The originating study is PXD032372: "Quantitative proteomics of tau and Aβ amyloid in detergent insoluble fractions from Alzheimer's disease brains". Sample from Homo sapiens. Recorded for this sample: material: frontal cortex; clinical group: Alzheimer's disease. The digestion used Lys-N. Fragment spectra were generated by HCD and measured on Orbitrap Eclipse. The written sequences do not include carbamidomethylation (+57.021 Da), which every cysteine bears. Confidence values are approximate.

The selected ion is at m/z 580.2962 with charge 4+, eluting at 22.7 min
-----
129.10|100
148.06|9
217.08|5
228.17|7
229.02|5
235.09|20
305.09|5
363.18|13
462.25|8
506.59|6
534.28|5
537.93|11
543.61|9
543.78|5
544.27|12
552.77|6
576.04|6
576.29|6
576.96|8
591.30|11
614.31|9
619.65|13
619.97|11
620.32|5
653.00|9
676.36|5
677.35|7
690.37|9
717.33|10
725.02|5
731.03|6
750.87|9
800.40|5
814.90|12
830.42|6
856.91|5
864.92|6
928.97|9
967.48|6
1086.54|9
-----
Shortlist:
1) KCGSLGNIHHKPGGGQVEVKSE	very strong, 99%
Elemental formula: C97H160N32O32S | Monoisotopic mass: 2317.1597 Da | Error: -1.7 ppm | Bonds covered: 13 of 21 | Source protein: Microtubule-associated protein tau (MAPT, P10636) | Residues: 638-659 | Taxon: Homo sapiens | Precursor neutral mass: 2317.156 Da | Residues whose order the peaks leave open: K1-C2, G3-N7, P12-G15
Explained peaks: 148.06 -> y1, 217.08 -> y2-H2O, 228.17 -> internal VK, 235.09 -> y2, 305.09 -> internal CGS, 363.18 -> y3, 462.25 -> y4, 543.61 -> b16 3+, 543.78 -> y11 2+, 544.27 -> b10-NH3 2+, 552.77 -> b10 2+, 576.04 -> precursor-NH3 4+, 576.29 -> precursor-NH3 4+ 13C, 591.30 -> y5, 619.65 -> b18 3+, 676.36 -> y13 2+, 677.35 -> y20 3+, 690.37 -> y6, 717.33 -> b7, 750.87 -> b15 2+, 800.40 -> y7-H2O, 814.90 -> b16 2+, 830.42 -> b8, 928.97 -> b18 2+, 967.48 -> b9, 1086.54 -> y11